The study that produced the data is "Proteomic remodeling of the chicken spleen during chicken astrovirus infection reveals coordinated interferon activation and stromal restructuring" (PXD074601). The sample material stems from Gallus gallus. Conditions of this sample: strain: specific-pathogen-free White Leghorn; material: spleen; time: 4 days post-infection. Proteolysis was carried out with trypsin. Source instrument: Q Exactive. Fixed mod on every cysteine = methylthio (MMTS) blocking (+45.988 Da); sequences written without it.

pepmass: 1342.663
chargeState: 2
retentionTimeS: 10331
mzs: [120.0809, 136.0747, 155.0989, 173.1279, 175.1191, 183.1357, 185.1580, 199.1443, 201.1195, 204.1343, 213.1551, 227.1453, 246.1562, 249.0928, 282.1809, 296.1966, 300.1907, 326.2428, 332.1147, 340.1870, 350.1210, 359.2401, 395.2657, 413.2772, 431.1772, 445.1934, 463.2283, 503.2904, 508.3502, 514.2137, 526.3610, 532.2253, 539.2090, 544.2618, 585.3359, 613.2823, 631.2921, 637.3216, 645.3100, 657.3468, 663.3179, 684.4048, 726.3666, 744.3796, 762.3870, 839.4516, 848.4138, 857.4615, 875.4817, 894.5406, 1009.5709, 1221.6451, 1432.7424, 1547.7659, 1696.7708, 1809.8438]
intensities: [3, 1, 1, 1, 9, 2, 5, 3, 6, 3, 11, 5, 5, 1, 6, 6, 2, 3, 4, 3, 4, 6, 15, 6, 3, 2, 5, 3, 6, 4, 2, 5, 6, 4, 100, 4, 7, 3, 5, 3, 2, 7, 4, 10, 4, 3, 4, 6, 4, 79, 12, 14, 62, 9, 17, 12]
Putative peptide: VLLSICSLLCDPNPDDPLVPEIAR [0.99]
Monoisotopic mass: 2683.3093 Da
Bonds covered: 16 of 23
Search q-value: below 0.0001
Ions assigned: 175.1191 is y_1, 246.1562 is y_2, 359.2401 is y_3, 585.3359 is y_5, 684.4048 is y_6, 894.5406 is y_8, 1009.5709 is y_9, 1221.6451 is y_11, 1432.7424 is y_13, 1547.7659 is y_14, 1696.7708 is y_15, 1809.8438 is y_16, 326.2428 is b_3, 413.2772 is b_4, 526.3610 is b_5, 762.3870 is b_7, 875.4817 is b_8, 395.2657 is b_4-H2O, 508.3502 is b_5-H2O, 657.3468 is b_6-H2O, 744.3796 is b_7-H2O, 857.4615 is b_8-H2O, 340.1870 is int(PEI), 350.1210 is int(SIC), 539.2090 is int(PNPDD), 637.3216 is int(PDDPLV)